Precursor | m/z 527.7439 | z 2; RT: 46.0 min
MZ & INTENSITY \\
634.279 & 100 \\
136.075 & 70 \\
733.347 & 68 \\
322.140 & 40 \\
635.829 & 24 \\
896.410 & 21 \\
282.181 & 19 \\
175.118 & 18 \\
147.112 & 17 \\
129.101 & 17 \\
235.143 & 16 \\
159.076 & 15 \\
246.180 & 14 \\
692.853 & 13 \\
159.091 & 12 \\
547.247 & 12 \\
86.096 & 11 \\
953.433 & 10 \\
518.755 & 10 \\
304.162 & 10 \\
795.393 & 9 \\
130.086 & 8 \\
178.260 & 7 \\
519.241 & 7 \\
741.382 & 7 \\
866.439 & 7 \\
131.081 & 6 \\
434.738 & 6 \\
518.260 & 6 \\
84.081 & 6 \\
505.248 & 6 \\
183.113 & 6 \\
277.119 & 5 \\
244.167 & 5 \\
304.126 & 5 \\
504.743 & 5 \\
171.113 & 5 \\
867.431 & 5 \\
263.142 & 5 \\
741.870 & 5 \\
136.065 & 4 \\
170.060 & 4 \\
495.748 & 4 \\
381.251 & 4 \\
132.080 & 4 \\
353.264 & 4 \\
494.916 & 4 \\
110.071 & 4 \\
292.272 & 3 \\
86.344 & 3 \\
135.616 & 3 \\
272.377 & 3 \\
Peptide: TGYVSNEER [99%]
Modified residues: none | Elemental formula: C43H67N13O18 | Calculated monoisotopic mass: 1053.4727 Da | Mass error: +0.5 ppm | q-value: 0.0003 | Neutral mass: 1053.473 Da
Ions assigned: 175.118 = y1, 304.162 = y2, 547.247 = y4, 634.279 = y5, 733.347 = y6, 896.410 = y7, 953.433 = y8, 159.076 = b2, 322.140 = b3, 304.126 = b3-H2O, 131.081 = a2, 136.075 = immonium Y

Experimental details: Sample conditions: organism: Saccharomyces cerevisiae. Digestion enzyme: trypsin. Fragmentation technique: HCD.